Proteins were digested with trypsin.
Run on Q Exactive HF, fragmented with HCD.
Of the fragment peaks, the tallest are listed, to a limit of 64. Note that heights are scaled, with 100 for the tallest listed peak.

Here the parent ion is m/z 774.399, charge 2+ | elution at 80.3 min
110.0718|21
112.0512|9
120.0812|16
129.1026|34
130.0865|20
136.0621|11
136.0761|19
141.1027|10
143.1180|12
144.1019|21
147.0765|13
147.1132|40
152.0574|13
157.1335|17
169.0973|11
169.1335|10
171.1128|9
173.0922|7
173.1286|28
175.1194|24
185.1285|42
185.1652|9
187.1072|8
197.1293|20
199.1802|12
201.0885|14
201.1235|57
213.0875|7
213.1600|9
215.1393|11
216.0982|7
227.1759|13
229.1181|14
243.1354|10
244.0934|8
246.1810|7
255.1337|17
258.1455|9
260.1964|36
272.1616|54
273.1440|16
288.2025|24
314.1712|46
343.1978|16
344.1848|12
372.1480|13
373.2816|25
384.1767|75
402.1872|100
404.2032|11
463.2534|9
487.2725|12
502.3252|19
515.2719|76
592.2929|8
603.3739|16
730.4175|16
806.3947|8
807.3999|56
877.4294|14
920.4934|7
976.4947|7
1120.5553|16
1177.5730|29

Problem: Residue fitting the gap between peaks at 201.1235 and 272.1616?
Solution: The residue mass of alanine (A) is 71.0371, which matches the gap of 71.0381.

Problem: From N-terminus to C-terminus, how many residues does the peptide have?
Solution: 16 residues in total.

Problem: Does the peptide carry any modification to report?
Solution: No, none.

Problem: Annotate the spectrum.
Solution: 147.1132 [y1 +K]; 463.2534 [y4 +SQT]; 592.2929 [y5 +E]; 806.3947 [y7 +DV]; 877.4294 [y8 +A]; 976.4947 [y9 +V]; 1120.5553 [y11 +GS]; 1177.5730 [y12 +G]; 201.1235 [b2 +SL]; 272.1616 [b3 +A]; 129.1026 [y1-H2O]; 130.0865 [y1-NH3]; 173.1286 [a2]; 258.1455 [int. SVA]

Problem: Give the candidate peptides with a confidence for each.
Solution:
1. SLAVGGSVADVESQTK, confident, 99%